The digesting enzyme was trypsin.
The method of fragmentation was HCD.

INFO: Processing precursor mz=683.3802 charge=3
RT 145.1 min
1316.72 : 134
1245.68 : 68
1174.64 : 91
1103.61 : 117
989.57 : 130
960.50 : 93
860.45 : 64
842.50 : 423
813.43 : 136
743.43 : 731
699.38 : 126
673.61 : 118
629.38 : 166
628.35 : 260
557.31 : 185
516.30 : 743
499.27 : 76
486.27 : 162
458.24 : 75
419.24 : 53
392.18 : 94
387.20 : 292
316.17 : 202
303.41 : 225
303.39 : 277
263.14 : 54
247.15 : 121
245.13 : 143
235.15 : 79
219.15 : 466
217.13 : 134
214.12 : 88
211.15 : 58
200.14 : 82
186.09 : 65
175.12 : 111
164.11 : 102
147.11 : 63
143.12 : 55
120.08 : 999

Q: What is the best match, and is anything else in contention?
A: FVPFAAVAAANFVNIPLMR
Probability: 99%
Alternatives: nothing close

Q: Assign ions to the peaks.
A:
| m/z | ion |
|---|---|
| 120.08 | imm F |
| 516.30 | y4 |
| 743.43 | y6 |
| 219.15 | a2 |
| 842.50 | y7 |
| 387.20 | int(PFAA) |
| 316.17 | int(PFA) |
| 557.31 | int(PFAAVA) |
| 629.38 | y5 |
| 486.27 | int(PFAAV) |
| 245.13 | int(PF) |
| 217.13 | int(PF-CO) |
| 1316.72 | y12 |
| 989.57 | y8 |
| 247.15 | b2 |
| 1103.61 | y9 |
| 175.12 | y1 |
| 1174.64 | y10 |
| 214.12 | int(VN) |
| 499.27 | y4-NH3 |
| 1245.68 | y11 |
| 186.09 | int(AN) |
| 211.15 | int(IP) |
| 419.24 | y3 |

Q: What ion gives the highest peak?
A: The peak at m/z 120.08 is imm F: the immonium ion of phenylalanine.

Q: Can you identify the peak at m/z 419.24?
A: The identity of the m/z 419.24 peak is y3: the last 3 residues (LMR), charge 1+.

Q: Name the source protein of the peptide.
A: Sideroflexin-2 (Sfxn2, Q9VVW3), residues 179 to 197.